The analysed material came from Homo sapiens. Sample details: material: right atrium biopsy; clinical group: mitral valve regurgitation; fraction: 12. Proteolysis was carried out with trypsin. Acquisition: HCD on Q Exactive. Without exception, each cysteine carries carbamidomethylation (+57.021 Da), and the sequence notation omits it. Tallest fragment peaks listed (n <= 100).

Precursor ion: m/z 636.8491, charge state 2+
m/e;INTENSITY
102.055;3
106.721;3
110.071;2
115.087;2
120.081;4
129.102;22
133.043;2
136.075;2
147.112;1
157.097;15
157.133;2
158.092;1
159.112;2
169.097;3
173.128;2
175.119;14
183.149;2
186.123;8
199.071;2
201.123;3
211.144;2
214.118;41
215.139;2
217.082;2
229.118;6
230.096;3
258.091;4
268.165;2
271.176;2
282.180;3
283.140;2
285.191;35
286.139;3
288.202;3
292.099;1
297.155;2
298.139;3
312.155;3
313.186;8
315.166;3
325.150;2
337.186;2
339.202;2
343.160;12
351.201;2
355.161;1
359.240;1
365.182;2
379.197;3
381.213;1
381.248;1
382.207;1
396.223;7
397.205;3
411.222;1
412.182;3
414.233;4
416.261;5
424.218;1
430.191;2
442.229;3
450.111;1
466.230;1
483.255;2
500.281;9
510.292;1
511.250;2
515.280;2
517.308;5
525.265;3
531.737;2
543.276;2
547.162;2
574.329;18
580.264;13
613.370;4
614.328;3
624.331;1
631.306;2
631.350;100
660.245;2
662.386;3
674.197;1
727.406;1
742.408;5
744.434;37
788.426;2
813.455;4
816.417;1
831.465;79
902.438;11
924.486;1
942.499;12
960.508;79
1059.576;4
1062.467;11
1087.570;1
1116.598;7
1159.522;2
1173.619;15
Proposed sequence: VGGVQ[Deamidated]SLGGTGALR, near certain, 99%
PTMs: deamidation on Q5 | Formula: C53H93N17O19 | Monoisotopic mass: 1271.6834 Da | Precursor error: +0.2 ppm | Explained intensity: 78% | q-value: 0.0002 | Taxon: Homo sapiens | Order not shown by the fragments: none
Annotation: 631.35: y7 | 831.47: y9 | 960.51: y10 | 214.12: b3 | 744.43: y8 | 285.19: a4 | 129.10: a2 | 574.33: y6 | 157.10: b2 | 1173.62: y13 | 175.12: y1 | 942.50: y10-H2O | 343.16: int GGVQ[Deamidated] | 500.28: y5-NH3 | 186.12: a3 | 313.19: b4 | 1116.60: y12 | 229.12: int VQ[Deamidated] | 416.26: y4 | 517.31: y5 | 414.23: a5 | 813.46: y9-H2O | 1059.58: y11 | 201.12: int SL | 315.17: int SLGG | 288.20: y2 | 614.33: y7-NH3 | 286.14: int GVQ[Deamidated] | 442.23: b5 | 199.07: int Q[Deamidated]S-H2O | 511.25: b6-H2O | 271.18: y2-NH3 | 217.08: int Q[Deamidated]S | 173.13: int SL-CO | 158.09: y1-NH3 | 624.33: b7-H2O | 359.24: y3 | 727.41: y8-NH3 | 424.22: b5-H2O